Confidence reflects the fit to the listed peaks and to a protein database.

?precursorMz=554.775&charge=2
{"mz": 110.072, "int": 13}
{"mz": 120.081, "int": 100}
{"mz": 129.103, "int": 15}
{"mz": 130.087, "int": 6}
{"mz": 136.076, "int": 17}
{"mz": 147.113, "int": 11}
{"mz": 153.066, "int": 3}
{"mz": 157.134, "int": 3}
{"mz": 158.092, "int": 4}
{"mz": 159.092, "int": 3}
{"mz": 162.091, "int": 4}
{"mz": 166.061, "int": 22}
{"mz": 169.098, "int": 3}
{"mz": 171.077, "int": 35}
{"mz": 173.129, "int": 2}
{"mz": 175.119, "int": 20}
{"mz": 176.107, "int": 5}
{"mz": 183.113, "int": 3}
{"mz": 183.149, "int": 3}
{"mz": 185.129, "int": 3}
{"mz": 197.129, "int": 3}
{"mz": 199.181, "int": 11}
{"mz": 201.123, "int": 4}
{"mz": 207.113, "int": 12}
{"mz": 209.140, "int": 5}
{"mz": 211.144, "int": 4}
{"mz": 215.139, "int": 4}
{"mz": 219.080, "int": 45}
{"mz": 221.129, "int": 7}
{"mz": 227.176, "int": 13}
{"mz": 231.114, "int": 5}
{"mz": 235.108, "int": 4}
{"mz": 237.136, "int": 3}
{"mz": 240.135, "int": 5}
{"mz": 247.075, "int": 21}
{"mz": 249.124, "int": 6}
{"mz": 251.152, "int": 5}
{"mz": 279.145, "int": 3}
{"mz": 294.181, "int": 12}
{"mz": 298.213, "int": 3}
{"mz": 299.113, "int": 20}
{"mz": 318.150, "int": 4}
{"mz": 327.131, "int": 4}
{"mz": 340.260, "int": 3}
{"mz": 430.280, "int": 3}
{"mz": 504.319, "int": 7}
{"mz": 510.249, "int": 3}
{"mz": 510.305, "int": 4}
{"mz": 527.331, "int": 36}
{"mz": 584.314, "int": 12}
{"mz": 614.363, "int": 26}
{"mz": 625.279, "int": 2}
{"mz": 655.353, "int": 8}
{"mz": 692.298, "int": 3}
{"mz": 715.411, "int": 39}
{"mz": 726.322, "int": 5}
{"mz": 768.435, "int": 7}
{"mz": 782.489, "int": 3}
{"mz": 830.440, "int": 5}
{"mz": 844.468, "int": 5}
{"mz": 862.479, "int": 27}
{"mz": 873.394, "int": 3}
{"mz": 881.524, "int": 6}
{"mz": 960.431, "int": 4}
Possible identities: {"DMFTSPAALR": "99%"}
PTMs: none
Chemical formula: C48H77N13O15S
Theoretical neutral mass: 1107.5383 Da
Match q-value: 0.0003
Peak annotations:
175.12 → y(1) +R
430.28 → y(4) +AAL
527.33 → y(5) +P
614.36 → y(6) +S
715.41 → y(7) +T
862.48 → y(8) +F
247.08 → b(2) +DM
158.09 → y(1)-NH3
510.31 → y(5)-NH3
844.47 → y(8)-H2O
219.08 → a(2)
157.13 → internal AL-CO
169.10 → internal PA
185.13 → internal AL
221.13 → internal FT-CO
231.11 → internal FT-H2O
240.14 → internal PAA
249.12 → internal FT
120.08 → immonium F

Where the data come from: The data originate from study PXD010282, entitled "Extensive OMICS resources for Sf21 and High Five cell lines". The study's record names Spodoptera frugiperda and Trichoplusia ni. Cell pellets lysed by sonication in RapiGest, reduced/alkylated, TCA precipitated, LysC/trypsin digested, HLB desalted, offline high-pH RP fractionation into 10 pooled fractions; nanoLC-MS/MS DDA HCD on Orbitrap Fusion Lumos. Sample details: strain: Sf21; material: cells; extract: tryptic peptides, high pH reversed-phase prefractionated; method: MaxQuant Andromeda peak list, HCD FTMS. The protease used was trypsin. Where isotope peaks gave a fragment's charge, it was converted to its singly charged m/z.